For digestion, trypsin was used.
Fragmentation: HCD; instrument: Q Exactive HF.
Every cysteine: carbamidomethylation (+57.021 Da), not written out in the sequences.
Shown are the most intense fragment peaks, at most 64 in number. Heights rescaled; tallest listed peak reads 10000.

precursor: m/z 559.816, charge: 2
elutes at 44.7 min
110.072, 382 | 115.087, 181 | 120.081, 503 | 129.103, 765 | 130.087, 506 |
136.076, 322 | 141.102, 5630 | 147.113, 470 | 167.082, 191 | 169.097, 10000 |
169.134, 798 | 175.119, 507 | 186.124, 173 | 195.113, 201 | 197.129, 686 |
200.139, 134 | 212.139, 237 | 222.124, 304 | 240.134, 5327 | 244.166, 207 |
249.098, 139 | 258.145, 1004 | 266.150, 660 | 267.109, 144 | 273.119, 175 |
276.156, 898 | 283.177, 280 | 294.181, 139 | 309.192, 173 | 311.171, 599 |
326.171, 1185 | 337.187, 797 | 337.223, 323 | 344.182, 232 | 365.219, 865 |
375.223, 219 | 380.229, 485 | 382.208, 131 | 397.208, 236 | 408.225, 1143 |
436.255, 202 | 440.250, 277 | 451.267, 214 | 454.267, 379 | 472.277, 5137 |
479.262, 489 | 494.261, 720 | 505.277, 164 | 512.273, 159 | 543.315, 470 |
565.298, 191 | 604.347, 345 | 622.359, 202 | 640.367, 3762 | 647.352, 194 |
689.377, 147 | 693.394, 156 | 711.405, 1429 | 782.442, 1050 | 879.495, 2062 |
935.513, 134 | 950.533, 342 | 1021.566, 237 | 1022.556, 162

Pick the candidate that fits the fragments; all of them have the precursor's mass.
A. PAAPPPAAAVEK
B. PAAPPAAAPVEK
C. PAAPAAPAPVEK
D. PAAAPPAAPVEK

Candidate C: PAAPAAPAPVEK.

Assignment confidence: 99%
Ions assigned: y1-H2O 129.10 | y1-NH3 130.09 | a2 141.10 | y1 147.11 | b2 169.10 | int PV-CO 169.13 | int PV 197.13 | a3 212.14 | b3-H2O 222.12 | b3 240.13 | y2-H2O 258.15 | int PAP 266.15 | y2 276.16 | a4 309.19 | int AAPA 311.17 | int PVE 326.17 | b4 337.19 | int PAPV 365.22 | y3 375.22 | a5 380.23 | int APVE 397.21 | b5 408.23 | y9++ 440.25 | a6 451.27 | y4-H2O 454.27 | y4 472.28 | b6 479.26 | int PAPVE 494.26 | int PAAPAP 505.28 | y5 543.32 | y6-H2O 622.36 | y6 640.37 | b8 647.35 | y7-H2O 693.39 | y7 711.41 | y8 782.44 | y9 879.50 | y10 950.53 | y11 1021.57